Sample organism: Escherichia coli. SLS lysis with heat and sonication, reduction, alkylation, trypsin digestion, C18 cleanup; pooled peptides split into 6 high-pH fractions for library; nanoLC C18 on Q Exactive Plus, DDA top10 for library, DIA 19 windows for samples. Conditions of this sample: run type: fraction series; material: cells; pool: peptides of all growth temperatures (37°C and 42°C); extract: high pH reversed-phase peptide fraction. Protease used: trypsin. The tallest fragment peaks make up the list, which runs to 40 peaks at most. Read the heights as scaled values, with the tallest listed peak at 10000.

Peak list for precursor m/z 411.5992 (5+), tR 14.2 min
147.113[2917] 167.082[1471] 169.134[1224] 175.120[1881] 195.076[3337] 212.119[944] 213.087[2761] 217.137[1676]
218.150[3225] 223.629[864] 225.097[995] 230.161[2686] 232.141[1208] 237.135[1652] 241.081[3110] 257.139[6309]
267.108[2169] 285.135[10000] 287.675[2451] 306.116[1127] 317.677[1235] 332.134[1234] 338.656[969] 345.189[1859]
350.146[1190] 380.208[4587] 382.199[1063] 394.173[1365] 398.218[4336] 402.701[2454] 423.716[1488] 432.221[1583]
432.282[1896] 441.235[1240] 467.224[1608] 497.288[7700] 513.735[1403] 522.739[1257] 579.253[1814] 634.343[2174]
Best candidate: HFLVHETQEEDDDRRK [0.99]
Mass error: -0.8 ppm
Bonds covered: 11 of 15
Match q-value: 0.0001
Neutral mass: 2052.960 Da
Order taken from the database: H1-F2, T7-E9
Labelled peaks: b(2) (285.135), b(4) (497.288), a(2) (257.139), b(3)-H2O (380.208), b(3) (398.218), y(1) (147.113), y(3)++ (230.161), y(6)++ (402.701), y(4)++ (287.675), b(5) (634.343), int(HE) (267.108), y(5)++ (345.189), int(VH) (237.135), y(7)++ (467.224), b(7)-H2O++ (423.716), y(8)-H2O++ (522.739), b(5)++ (317.677), b(6)++ (382.199), b(5)+++ (212.119)